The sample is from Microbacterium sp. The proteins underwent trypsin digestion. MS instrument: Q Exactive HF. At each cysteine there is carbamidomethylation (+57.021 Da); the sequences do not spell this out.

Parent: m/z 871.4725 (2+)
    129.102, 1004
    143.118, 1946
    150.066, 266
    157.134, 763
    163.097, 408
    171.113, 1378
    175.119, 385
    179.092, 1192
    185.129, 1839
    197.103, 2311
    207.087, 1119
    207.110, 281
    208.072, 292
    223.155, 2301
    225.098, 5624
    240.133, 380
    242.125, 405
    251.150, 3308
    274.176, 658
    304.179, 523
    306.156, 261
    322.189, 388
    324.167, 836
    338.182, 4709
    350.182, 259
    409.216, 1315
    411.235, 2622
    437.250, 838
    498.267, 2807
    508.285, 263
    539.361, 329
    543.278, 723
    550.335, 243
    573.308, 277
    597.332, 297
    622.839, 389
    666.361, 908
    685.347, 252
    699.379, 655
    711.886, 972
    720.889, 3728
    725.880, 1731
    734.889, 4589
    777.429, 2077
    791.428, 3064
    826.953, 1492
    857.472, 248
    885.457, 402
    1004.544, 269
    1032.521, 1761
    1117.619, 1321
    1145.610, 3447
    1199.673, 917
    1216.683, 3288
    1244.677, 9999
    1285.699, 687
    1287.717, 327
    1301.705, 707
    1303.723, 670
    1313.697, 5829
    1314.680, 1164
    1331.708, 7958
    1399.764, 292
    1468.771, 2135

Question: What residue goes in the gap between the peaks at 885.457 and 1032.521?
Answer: A residue mass of 147.068, that of phenylalanine (F), matches the observed gap of 147.064.

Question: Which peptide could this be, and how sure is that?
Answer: GLEKDRWFLVSHIAA
Certainty: near certain
Not ruled out: none in contention

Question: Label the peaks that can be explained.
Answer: 143.118 (a2), 157.134 (internal IA-CO), 171.113 (b2), 185.129 (internal IA), 197.103 (internal SH-CO), 207.087 (internal SH-H2O), 223.155 (internal HI-CO), 225.098 (internal SH), 251.150 (internal HI), 274.176 (y3), 306.156 (internal VSH-H2O), 322.189 (internal HIA), 324.167 (internal VSH), 338.182 (internal SHI), 409.216 (internal SHIA), 411.235 (y4), 437.250 (internal LVSH), 498.267 (y5), 543.278 (b5), 573.308 (b9^2), 597.332 (y6), 622.839 (b10^2), 666.361 (b11^2), 699.379 (b6), 725.880 (b12-H2O^2), 734.889 (b12^2), 791.428 (b13^2), 826.953 (b14^2), 885.457 (b7), 1032.521 (b8), 1117.619 (a9), 1145.610 (b9), 1199.673 (y10), 1216.683 (a10), 1244.677 (b10), 1303.723 (a11), 1313.697 (b11-H2O), 1314.680 (y11), 1331.708 (b11), 1468.771 (b12)

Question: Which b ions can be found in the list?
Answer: b2, b5, b6, b7, b8, b9, b10, b11, b12, b13 and b14.

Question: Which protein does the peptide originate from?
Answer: DNA starvation/stationary phase protection protein (NMQ05_09340, A0ACD4B1F5, Microbacterium maritypicum), residues 147 to 161.